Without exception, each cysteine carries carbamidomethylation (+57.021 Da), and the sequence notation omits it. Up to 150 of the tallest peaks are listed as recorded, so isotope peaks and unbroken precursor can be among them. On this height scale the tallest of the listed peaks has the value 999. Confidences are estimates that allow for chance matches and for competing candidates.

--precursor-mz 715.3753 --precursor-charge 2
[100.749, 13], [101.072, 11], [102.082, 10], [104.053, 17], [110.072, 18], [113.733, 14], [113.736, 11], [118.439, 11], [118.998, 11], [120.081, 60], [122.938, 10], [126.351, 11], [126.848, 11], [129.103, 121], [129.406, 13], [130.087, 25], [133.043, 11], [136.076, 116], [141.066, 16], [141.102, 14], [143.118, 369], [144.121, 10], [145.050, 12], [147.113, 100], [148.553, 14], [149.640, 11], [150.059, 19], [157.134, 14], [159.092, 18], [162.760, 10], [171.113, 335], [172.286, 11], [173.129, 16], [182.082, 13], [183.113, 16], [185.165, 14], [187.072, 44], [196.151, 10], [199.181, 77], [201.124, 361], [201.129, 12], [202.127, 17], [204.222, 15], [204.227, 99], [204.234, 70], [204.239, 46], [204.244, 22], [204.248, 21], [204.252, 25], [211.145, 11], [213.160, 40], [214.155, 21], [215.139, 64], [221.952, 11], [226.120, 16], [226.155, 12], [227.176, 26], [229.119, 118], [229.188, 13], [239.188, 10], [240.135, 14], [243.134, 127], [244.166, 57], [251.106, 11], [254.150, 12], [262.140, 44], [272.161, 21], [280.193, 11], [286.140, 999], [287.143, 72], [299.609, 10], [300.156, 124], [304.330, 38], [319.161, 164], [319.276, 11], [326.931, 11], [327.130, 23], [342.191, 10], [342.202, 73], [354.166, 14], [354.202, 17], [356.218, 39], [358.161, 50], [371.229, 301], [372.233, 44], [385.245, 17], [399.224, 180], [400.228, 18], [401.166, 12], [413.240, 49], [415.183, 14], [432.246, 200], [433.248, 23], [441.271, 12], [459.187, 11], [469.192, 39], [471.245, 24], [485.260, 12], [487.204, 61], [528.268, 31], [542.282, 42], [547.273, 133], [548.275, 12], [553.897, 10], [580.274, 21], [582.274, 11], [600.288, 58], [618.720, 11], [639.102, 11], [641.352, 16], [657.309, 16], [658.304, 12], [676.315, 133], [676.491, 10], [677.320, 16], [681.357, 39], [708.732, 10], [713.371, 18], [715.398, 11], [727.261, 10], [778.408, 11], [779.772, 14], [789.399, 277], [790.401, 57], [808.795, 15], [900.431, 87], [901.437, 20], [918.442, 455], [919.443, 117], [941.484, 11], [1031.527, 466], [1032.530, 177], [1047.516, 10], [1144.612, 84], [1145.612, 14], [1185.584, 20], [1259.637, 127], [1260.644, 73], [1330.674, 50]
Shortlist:
1) VADIIEIEDLGDK	very strong, 99%
Chemical formula: C62H104N14O24
Monoisotopic mass: 1428.7348 Da
Precursor error: +0.9 ppm
Bonds covered: 12 of 12
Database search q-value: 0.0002
Precursor neutral mass: 1428.736 Da
Labelled peaks:
* 129.103 = y_1-H2O
* 130.087 = y_1-NH3
* 143.118 = a_2
* 144.121 = a_2 M+1
* 147.113 = y_1
* 171.113 = b_2
* 187.072 = int. AD
* 199.181 = int. II-CO
* 201.124 = int. DI-CO
* 202.127 = int. DI-CO M+1
* 215.139 = int. IE-CO
* 227.176 = int. II
* 229.119 = int. DI
* 243.134 = int. IE
* 262.140 = y_2
* 286.140 = b_3
* 287.143 = b_3 M+1
* 300.156 = int. ADI
* 319.161 = y_3
* 342.202 = int. DII
* 356.218 = int. IIE
* 358.161 = int. IED
* 371.229 = a_4
* 372.233 = a_4 M+1
* 399.224 = b_4
* 400.228 = b_4 M+1
* 401.166 = int. DLGD
* 413.240 = int. ADII
* 415.183 = int. EDLG
* 432.246 = y_4
* 433.248 = y_4 M+1
* 471.245 = int. DIIE
* 485.260 = int. IEIE
* 487.204 = int. EIED
* 547.273 = y_5
* 548.275 = y_5 M+1
* 641.352 = b_6
* 658.304 = y_6-H2O
* 676.315 = y_6
* 677.320 = y_6 M+1
* 789.399 = y_7
* 790.401 = y_7 M+1
* 900.431 = y_8-H2O
* 901.437 = y_8-H2O M+1
* 918.442 = y_8
* 919.443 = y_8 M+1
* 1031.527 = y_9
* 1032.530 = y_9 M+1
* 1144.612 = y_10
* 1145.612 = y_10 M+1
* 1259.637 = y_11
* 1260.644 = y_11 M+1
* 1330.674 = y_12

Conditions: The protease here was trypsin. The instrument in this experiment was Q Exactive.